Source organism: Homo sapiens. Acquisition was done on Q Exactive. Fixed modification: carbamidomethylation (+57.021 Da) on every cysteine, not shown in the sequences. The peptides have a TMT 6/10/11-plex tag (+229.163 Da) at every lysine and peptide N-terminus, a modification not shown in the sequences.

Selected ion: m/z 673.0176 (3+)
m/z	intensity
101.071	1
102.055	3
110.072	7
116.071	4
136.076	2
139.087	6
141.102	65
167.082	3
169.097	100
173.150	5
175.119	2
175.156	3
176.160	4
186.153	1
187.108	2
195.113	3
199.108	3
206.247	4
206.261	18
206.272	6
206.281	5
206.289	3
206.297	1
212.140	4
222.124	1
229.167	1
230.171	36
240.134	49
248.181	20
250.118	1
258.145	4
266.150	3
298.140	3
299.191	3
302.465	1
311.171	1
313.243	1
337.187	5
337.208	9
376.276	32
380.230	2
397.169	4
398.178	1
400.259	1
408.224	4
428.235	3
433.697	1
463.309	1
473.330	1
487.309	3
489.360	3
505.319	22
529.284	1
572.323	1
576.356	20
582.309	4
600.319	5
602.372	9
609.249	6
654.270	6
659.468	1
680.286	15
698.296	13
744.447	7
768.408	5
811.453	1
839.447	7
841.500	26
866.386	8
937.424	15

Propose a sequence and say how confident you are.
1. S[Phospho]ETAPAAPAAPAPAEK | 0.95

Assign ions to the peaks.
376.276 = y1, 505.319 = y2, 576.356 = y3, 337.208 = y4^2, 744.447 = y5, 841.500 = y6, 397.169 = b1, 698.296 = b4, 866.386 = b6, 937.424 = b7, 487.309 = y2-H2O, 428.235 = b2-H3PO4, 529.284 = b3-H3PO4, 609.249 = b3-H2O, 600.319 = b4-H3PO4, 680.286 = b4-H2O, 768.408 = b6-H3PO4, 839.447 = b7-H3PO4, 240.134 = internal APA, 266.150 = internal PAP, 298.140 = internal PAE, 311.171 = internal APAA, 337.187 = internal PAAP, 408.224 = internal PAAPA, 102.055 = E immonium, 230.171 = cleaved tag, 398.178 = b1 M+1

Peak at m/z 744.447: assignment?
m/z 744.447 is identified as y5, representing the last 5 residues (APAEK), charge 1+.

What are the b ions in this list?
b1, b4, b6 and b7.

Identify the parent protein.
Histone H1.4 (H1-4, P10412), residues 2 to 17.